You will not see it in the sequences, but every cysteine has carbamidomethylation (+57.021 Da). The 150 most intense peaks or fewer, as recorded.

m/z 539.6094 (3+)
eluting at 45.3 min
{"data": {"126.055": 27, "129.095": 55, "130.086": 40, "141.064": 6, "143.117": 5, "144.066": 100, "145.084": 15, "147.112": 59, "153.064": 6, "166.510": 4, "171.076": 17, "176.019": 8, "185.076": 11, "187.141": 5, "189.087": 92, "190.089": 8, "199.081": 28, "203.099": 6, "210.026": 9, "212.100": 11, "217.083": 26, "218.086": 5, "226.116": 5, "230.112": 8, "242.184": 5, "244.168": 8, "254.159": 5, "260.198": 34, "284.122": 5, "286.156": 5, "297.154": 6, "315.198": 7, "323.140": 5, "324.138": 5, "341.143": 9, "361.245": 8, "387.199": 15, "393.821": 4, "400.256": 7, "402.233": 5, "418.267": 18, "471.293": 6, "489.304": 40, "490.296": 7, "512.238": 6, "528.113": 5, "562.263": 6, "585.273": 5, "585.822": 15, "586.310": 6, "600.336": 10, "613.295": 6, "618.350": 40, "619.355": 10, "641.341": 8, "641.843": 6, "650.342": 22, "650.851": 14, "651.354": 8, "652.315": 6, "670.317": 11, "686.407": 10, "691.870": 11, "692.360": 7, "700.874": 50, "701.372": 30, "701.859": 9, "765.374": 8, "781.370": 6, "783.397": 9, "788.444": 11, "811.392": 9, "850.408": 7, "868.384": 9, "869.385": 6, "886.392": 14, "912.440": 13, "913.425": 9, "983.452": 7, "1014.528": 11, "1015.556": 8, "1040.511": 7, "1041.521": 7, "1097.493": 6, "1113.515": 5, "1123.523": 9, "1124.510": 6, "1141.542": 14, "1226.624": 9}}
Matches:
1) DTTERPEGIEAGTLK 99%
Elemental formula: C67H113N19O27 | Monoisotopic mass: 1615.8053 Da | Matched intensity: 52% | Bond coverage: 12 of 14 | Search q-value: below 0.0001 | From protein: UDP-N-acetylglucosamine 2-epimerase (non-hydrolyzing) (cps4I, A0A0H2UNF3) | Residues: 301-315 | Protein's organism: Streptococcus pneumoniae | Stretches of unproven order: D1-T2, P6-E7
Fragment assignments: 147.112 (y(1)) | 260.198 (y(2)) | 361.245 (y(3)) | 418.267 (y(4)) | 489.304 (y(5)) | 618.350 (y(6)) | 788.444 (y(8)) | 1014.528 (y(10)) | 585.822 (y(11)++) | 650.342 (y(12)++) | 700.874 (y(13)++) | 217.083 (b(2)) | 886.392 (b(8)) | 130.086 (y(1)-NH3) | 400.256 (y(4)-H2O) | 471.293 (y(5)-H2O) | 600.336 (y(6)-H2O) | 641.341 (y(12)-H2O++) | 691.870 (y(13)-H2O++) | 692.360 (y(13)-NH3++) | 585.273 (b(5)-H2O) | 868.384 (b(8)-H2O) | 670.317 (b(13)-H2O++) | 189.087 (a(2)) | 230.112 (internal AGT) | 254.159 (internal RP) | 284.122 (internal PEG) | 387.199 (internal TER) | 190.089 (a(2) isotope) | 218.086 (b(2) isotope) | 619.355 (y(6) isotope) | 641.843 (y(12)-H2O++ isotope) | 701.372 (y(13)++ isotope) | 869.385 (b(8)-H2O isotope)

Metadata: Origin (species): Streptococcus pneumoniae TIGR4. Conditions of this sample: strain: TIGR4; material: purified 70S ribosome; extract: in-gel trypsin digest, three gel slices. Enzymatic digestion was performed using trypsin. Instrument for these spectra: Q Exactive HF.